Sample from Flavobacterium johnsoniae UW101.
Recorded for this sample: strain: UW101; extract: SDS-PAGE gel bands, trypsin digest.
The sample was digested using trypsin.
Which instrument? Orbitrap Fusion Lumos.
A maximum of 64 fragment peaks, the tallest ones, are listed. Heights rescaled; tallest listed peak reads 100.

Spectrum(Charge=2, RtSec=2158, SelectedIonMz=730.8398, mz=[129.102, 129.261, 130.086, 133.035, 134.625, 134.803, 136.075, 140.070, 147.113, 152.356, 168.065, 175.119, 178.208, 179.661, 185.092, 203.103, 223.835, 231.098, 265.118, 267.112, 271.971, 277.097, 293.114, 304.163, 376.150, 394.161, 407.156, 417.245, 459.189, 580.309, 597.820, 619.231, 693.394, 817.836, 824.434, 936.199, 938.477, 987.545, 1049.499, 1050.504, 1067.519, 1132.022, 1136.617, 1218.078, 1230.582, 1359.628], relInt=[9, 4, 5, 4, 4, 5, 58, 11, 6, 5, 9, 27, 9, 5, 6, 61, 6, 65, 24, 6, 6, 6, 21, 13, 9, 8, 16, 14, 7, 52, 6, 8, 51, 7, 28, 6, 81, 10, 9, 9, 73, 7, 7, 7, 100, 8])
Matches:
#1 TEYENMLYLER 99%
Modifications: none
Calculated monoisotopic mass: 1459.6653 Da
Mass error: -0.2 ppm
Share of listed intensity explained: 80%
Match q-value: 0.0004
From protein: Aconitase (Fjoh_1951, A5FII7)
Taxon: Flavobacterium johnsoniae
Peak assignments:
Imm-Y: 136.075
y1: 175.119
a2: 203.103
b2: 231.098
int EY-CO: 265.118
int EY: 293.114
y2: 304.163
b3-H2O: 376.150
b3: 394.161
int YEN: 407.156
y3: 417.245
y4: 580.309
b5-H2O: 619.231
y5: 693.394
y6: 824.434
y7: 938.477
y8: 1067.519
y9: 1230.582
y10: 1359.628